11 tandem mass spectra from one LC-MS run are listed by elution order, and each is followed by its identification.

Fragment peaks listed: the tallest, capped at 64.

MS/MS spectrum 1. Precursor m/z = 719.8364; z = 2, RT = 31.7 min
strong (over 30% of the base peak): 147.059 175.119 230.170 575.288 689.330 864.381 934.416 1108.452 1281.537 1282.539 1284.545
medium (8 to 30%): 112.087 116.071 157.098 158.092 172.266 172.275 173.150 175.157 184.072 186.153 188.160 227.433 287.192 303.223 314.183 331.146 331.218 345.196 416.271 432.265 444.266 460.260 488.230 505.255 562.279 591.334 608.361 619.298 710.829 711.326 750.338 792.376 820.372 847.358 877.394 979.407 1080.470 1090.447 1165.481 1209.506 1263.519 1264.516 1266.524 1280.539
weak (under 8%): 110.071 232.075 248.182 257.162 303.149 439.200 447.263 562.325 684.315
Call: [+229.1629]-TEDNMGGC[+71.0371]GVR [probable]
Fragment ions:
112.09  R-NH3 immonium
157.10  internal-GV
158.09  y1-NH3
175.12  y1
230.17  cleaved tag
232.08  internal-GC[+71.0371]
257.16  y2-NH3
303.22  a1
314.18  y3-NH3
331.15  internal-C[+71.0371]GV
331.22  b1
432.27  a2
460.26  b2
488.23  y4-NH3
505.26  y4
562.28  y5
575.29  b3
619.30  y6
689.33  b4
710.83  prec-H2O 2+
711.33  prec-NH3 2+
750.34  y7
792.38  a5
820.37  b5
847.36  y8-NH3
864.38  y8
877.39  b6
934.42  b7
979.41  y9
1080.47  a8
1090.45  b8-H2O
1108.45  b8
1165.48  b9

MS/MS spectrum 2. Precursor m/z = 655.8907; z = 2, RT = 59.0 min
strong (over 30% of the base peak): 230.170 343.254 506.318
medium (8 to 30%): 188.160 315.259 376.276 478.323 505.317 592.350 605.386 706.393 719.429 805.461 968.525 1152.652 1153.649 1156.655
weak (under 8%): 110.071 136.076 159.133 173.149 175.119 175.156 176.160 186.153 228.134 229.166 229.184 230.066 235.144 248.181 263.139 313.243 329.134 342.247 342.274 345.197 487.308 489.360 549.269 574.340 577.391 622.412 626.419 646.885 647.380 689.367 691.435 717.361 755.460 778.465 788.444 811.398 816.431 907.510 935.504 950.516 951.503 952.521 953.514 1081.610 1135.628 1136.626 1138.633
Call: (tmt)-LYVNSEK(tmt) [confident]
Fragment ions:
136.08  Y immonium
230.17  cleaved tag
235.14  internal-YV-CO
263.14  internal-YV
315.26  a1
343.25  b1
376.28  y1
478.32  a2
487.31  y2-H2O
505.32  y2
506.32  b2
574.34  y3-H2O
577.39  a3
592.35  y3
605.39  b3
646.89  prec-H2O 2+
647.38  prec-NH3 2+
689.37  y4-NH3
691.44  a4
706.39  y4
719.43  b4
788.44  b5-H2O
805.46  y5
907.51  a6
935.50  b6
950.52  y6-H2O
951.50  y6-NH3
968.53  y6

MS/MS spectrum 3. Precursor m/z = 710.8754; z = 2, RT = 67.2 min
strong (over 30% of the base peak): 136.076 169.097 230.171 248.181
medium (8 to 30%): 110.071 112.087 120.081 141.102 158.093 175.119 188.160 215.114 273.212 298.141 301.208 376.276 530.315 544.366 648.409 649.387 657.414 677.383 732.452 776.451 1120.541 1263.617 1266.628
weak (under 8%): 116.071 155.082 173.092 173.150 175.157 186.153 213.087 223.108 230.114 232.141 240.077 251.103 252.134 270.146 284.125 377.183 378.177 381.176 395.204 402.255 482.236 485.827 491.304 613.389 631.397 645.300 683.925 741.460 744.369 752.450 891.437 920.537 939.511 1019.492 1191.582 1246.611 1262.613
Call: (tmt)-ATQFVYSYGR [confident]
Fragment ions:
112.09  R-NH3 immonium
120.08  F immonium
136.08  Y immonium
158.09  y1-NH3
175.12  y1
215.11  y2-NH3
230.17  cleaved tag
232.14  y2
273.21  a1
301.21  b1
377.18  internal-TQF
378.18  y3-NH3
395.20  y3
402.26  b2
482.24  y4
530.32  b3
645.30  y5
649.39  a4
677.38  b4
744.37  y6
776.45  b5
891.44  y7
939.51  b6
1019.49  y8
1120.54  y9

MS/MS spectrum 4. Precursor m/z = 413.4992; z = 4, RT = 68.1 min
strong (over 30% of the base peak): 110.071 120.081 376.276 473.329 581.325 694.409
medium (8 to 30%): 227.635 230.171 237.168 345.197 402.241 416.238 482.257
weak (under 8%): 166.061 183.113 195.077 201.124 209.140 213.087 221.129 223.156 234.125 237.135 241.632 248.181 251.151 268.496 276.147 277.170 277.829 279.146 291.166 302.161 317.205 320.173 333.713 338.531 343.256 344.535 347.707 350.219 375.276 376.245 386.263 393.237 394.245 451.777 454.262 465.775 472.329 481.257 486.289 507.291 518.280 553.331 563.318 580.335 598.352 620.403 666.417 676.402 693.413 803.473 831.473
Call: (tmt)-DHVLHVTFPK(tmt) [confident]
Fragment ions:
110.07  H immonium
120.08  F immonium
183.11  internal-VT-H2O
201.12  internal-VT
209.14  internal-HV-CO
223.16  internal-LH-CO
230.17  cleaved tag
237.14  internal-HV
237.17  y2 2+
241.63  b2 2+
251.15  internal-LH
277.83  b5 3+
291.17  b3 2+
317.21  a1
344.54  b7 3+
345.20  b1
347.71  b4 2+
350.22  internal-HVL
376.28  y1
416.24  b5 2+
454.26  a2
465.78  b6 2+
473.33  y2
482.26  b2
507.29  b7-H2O 2+
553.33  a3
563.32  b3-H2O
581.33  b3
620.40  y3
666.42  a4
676.40  b4-H2O
694.41  b4
803.47  a5
831.47  b5

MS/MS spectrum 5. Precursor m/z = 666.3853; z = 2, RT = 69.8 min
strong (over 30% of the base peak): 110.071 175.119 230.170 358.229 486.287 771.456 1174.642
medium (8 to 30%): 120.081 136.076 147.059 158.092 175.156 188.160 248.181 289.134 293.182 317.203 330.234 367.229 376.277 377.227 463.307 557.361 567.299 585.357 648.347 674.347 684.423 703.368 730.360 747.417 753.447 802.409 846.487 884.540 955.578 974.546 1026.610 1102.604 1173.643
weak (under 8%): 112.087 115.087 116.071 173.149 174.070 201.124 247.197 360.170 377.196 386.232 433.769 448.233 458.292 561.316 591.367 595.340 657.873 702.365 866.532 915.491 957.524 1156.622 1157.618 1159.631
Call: (tmt)-QQVVSLAAMR [confident]
Fragment ions:
112.09  R-NH3 immonium
158.09  y1-NH3
175.12  y1
201.12  internal-SL
230.17  cleaved tag
289.13  y2-NH3
330.23  a1
358.23  b1
360.17  y3-NH3
377.20  y3
448.23  y4
458.29  a2
486.29  b2
557.36  a3
561.32  y5
585.36  b3
648.35  y6
657.87  prec-NH3 2+
684.42  b4
747.42  y7
753.45  b5-H2O
771.46  b5
846.49  y8
866.53  b6-H2O
884.54  b6
955.58  b7
957.52  y9-NH3
974.55  y9
1026.61  b8

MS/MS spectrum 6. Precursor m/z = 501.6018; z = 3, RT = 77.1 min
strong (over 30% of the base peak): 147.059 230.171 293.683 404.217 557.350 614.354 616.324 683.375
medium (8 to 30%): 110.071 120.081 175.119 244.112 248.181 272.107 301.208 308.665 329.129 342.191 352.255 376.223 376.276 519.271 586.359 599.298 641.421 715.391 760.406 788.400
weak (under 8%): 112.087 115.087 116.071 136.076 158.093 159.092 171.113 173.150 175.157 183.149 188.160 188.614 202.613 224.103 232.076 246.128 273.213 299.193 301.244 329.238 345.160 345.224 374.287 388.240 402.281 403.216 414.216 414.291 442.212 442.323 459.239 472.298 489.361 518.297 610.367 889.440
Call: [+229.1629]-C[+71.0371]PIC[+71.0371]VPC[+71.0371]GLR [probable]
Fragment ions:
112.09  R-NH3 immonium
158.09  y1-NH3
171.11  internal-GL
175.12  y1
230.17  cleaved tag
232.08  internal-C[+71.0371]G
244.11  internal-PC[+71.0371]-CO
272.11  internal-PC[+71.0371]
308.67  y5 2+
329.13  internal-PC[+71.0371]G
345.16  internal-C[+71.0371]GL
345.22  y3
376.22  a1
404.22  b1
442.21  internal-PC[+71.0371]GL
519.27  y4
586.36  a3
599.30  y5-NH3
614.35  b3
616.32  y5
715.39  y6
760.41  a4
788.40  b4
889.44  y7

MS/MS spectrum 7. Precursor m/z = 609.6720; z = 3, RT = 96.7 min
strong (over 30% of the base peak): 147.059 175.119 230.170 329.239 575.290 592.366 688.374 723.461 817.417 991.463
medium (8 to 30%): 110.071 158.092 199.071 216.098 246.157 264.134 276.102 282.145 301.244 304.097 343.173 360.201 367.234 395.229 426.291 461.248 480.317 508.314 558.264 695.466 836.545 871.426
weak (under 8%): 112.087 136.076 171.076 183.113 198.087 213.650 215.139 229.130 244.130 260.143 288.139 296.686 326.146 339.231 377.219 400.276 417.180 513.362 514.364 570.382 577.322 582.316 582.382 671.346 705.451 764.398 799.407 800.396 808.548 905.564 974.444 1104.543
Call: [+229.1629]-VPPSLLC[+71.0371]EINTNAR [probable]
Fragment ions:
112.09  R-NH3 immonium
158.09  y1-NH3
175.12  y1
198.09  internal-NT-H2O
216.10  internal-NT
229.13  y2-NH3
230.17  cleaved tag
246.16  y2
260.14  internal-LC[+71.0371]-CO
264.13  internal-PPS-H2O
276.10  internal-C[+71.0371]E-CO
282.15  internal-PPS
288.14  internal-LC[+71.0371]
301.24  a1
304.10  internal-C[+71.0371]E
329.24  b1
343.17  y3-NH3
360.20  y3
395.23  internal-PPSL
417.18  internal-LC[+71.0371]E
426.29  b2
461.25  y4
508.31  internal-PPSLL
558.26  y5-NH3
575.29  y5
592.37  b4-H2O
671.35  y6-NH3
688.37  y6
695.47  a5
705.45  b5-H2O
723.46  b5
799.41  y7-H2O
800.40  y7-NH3
808.55  a6
817.42  y7
836.55  b6
974.44  y8-NH3
991.46  y8
1104.54  y9

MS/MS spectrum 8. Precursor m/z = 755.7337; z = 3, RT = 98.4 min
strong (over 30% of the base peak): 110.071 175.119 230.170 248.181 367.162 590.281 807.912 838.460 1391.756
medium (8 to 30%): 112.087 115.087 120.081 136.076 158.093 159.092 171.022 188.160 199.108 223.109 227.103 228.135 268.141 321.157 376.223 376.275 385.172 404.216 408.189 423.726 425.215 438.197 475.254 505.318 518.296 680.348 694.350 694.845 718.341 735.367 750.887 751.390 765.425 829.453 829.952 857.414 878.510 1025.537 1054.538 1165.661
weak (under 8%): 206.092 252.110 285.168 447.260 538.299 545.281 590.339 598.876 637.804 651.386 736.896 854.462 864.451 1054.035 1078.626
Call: [+229.1629]-C[+71.0371]ADQRPESSLLNLISYR [probable]
Fragment ions:
112.09  R-NH3 immonium
136.08  Y immonium
158.09  y1-NH3
175.12  y1
199.11  internal-PE-CO
227.10  internal-PE
228.14  internal-LN
230.17  cleaved tag
285.17  internal-QR
321.16  y2-NH3
376.22  a1
404.22  b1
408.19  y3-NH3
425.22  y3
447.26  a2
475.25  b2
538.30  y4
590.28  b3
637.80  b9 2+
651.39  y5
694.35  b10 2+
694.85  b10 2+ isotope
718.34  b4
750.89  b11 2+
751.39  b11 2+ isotope
765.43  y6
807.91  b12 2+
829.45  y14-H2O 2+
829.95  y14-NH3 2+
838.46  y14 2+
857.41  b5-NH3
864.45  b13 2+
878.51  y7
1078.63  y9
1165.66  y10
1391.76  y12

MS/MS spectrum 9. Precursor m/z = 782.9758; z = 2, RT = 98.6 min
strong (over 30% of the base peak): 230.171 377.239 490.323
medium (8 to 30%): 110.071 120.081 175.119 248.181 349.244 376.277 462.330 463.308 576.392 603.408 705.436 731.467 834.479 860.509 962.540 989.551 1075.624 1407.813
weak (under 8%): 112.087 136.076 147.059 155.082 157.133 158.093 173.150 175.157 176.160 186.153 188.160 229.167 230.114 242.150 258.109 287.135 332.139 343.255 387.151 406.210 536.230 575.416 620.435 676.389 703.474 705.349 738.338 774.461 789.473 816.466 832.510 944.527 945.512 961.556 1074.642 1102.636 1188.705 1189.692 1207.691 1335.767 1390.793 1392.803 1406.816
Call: (tmt)-FLLQEEISK(tmt) [confident]
Fragment ions:
120.08  F immonium
230.11  internal-QE-CO
230.17  cleaved tag
242.15  internal-LQ
258.11  internal-QE
349.24  a1
376.28  y1
377.24  b1
387.15  internal-QEE
462.33  a2
463.31  y2
490.32  b2
575.42  a3
576.39  y3
603.41  b3
703.47  a4
705.44  y4
731.47  b4
774.46  prec-NH3 2+
816.47  y5-H2O
832.51  a5
834.48  y5
860.51  b5
944.53  y6-H2O
945.51  y6-NH3
961.56  a6
962.54  y6
989.55  b6
1074.64  a7
1075.62  y7
1102.64  b7
1188.71  y8

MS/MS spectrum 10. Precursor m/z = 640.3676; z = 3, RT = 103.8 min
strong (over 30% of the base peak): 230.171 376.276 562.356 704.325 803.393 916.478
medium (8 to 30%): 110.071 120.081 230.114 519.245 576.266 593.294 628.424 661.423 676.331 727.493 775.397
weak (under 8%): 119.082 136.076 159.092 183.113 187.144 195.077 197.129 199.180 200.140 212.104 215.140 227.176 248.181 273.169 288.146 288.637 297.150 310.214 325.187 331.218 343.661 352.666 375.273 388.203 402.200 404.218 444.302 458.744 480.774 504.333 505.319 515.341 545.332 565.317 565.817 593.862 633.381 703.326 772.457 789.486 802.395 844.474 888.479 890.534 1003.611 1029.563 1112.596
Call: [+229.1629]-C[+71.0371]DGQVLLTQVWK[+229.1629] [probable]
Fragment ions:
159.09  W immonium
187.14  internal-LT-CO
197.13  internal-LT-H2O
199.18  internal-LL-CO
212.10  internal-TQ-H2O
215.14  internal-LT
227.18  internal-LL
230.11  internal-TQ
230.17  cleaved tag
273.17  y2-NH3 2+
331.22  y3 2+
376.28  y1
404.22  b1
519.25  b2
545.33  y2-NH3
562.36  y2
576.27  b3
661.42  y3
676.33  a4
704.33  b4
772.46  y4-NH3
775.40  a5
789.49  y4
803.39  b5
888.48  a6
890.53  y5
916.48  b6
1003.61  y6
1029.56  b7
1112.60  b8-H2O

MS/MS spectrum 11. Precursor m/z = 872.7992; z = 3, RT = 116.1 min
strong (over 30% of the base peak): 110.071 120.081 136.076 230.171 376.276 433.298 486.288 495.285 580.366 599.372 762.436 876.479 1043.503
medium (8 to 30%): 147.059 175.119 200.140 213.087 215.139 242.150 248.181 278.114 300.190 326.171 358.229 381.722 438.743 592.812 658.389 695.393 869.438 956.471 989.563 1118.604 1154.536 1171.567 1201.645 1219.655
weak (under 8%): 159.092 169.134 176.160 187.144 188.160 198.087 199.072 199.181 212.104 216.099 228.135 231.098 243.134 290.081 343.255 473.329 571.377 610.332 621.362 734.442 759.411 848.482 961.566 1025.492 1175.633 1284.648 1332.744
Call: [+229.1629]-QQLYNLETLLQSSC[+71.0371]DFGK[+229.1629] [probable]
Fragment ions:
120.08  F immonium
136.08  Y immonium
187.14  internal-TL-CO
198.09  internal-QS-H2O
200.14  internal-NL-CO
213.09  internal-ET-H2O
215.14  internal-TL
216.10  internal-QS
228.14  internal-NL
230.17  cleaved tag
231.10  internal-ET
242.15  internal-QL
243.13  internal-LE
278.11  internal-YN
290.08  internal-C[+71.0371]D
358.23  b1
376.28  y1
433.30  y2
486.29  b2
571.38  a3
580.37  y3
599.37  b3
695.39  y4
734.44  a4
762.44  b4
848.48  a5
869.44  y5
876.48  b5
956.47  y6
961.57  a6
989.56  b6
1025.49  y7-H2O
1043.50  y7
1118.60  b7
1154.54  y8-NH3
1171.57  y8
1201.65  b8-H2O
1219.66  b8
1284.65  y9
1332.74  b9

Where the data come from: The analysed material came from Homo sapiens. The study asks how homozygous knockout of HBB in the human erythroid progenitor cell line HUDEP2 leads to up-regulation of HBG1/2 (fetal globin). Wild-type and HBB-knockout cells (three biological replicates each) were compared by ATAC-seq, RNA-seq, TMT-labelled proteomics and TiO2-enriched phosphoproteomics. FASP trypsin digestion, 6-plex TMT labelling, HPLC peptide fractionation, TiO2 phosphopeptide enrichment; nano-LC (EASY-nLC 1000) C18 gradient with formic acid/acetonitrile, Orbitrap Exploris 480, DDA top-15 HCD. Conditions of this sample: strain: HUDEP2; material: cells; mixed conditions: wild type and HBB knockout. Digested with trypsin. Note that fragmentation was by HCD.